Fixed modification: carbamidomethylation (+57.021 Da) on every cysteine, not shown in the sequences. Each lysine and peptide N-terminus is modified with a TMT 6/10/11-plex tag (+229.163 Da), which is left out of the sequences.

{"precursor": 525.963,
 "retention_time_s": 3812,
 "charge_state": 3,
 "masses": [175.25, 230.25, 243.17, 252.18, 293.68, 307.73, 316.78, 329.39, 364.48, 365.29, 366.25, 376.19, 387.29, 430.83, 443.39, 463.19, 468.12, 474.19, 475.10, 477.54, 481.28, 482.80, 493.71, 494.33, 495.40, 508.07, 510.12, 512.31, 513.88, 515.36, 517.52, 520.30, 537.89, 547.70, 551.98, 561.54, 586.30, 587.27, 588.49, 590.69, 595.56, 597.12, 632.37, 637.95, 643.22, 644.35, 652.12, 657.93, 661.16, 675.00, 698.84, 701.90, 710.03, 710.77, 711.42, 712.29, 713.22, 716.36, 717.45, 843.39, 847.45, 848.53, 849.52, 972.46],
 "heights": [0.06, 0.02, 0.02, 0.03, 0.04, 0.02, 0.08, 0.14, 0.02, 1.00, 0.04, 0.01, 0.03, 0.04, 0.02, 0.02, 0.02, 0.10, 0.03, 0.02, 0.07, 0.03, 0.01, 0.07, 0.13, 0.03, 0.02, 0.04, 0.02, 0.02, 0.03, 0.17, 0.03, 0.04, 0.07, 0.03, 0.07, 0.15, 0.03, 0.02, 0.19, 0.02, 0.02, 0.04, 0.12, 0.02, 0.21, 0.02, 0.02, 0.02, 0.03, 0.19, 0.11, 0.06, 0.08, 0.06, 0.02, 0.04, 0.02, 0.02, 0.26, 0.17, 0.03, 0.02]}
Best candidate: VREDMELSLVR
P(correct): 99%
Modified residues: only the fixed ones | Formula: C64[13C]4H119N18[15N]O21S | Explained intensity: 67% | Cleavages seen: 10 of 10 | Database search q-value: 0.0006 | From protein: Arf-GAP with coiled-coil, ANK repeat and PH domain-containing protein (Acap3, Q6NXL5) | Order not shown by the fragments: none
Explained peaks: [(175.25, "y1"), (243.17, "b2 2+"), (307.73, "b3 2+"), (329.39, "b1"), (365.29, "b4 2+"), (387.29, "y3"), (430.83, "b5 2+"), (474.19, "y4"), (475.10, "y4 isotope"), (495.40, "b6 2+"), (520.30, "parent-H2O 3+"), (551.98, "b7 2+"), (587.27, "y5"), (595.56, "b8 2+"), (643.22, "b9-H2O 2+ or b9-NH3 2+"), (652.12, "b9 2+"), (711.42, "b4-H2O"), (716.36, "y6"), (717.45, "y6 isotope"), (847.45, "y7"), (848.53, "y7 isotope")]

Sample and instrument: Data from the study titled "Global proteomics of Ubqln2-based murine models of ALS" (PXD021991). The study's record names Homo sapiens and Mus musculus. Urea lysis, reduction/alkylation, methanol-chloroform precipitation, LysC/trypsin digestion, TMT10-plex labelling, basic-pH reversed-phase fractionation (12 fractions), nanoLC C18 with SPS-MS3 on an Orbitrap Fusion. Sample conditions: material: hippocampus; tmt channels: Ubqln2 knockout and wild type littermates mixed; method: TMT10-plex SPS-MS3, Orbitrap Fusion; fraction: 2. Enzyme: trypsin. Dissociation method: CID. Fragment tolerance: 0.5 m/z.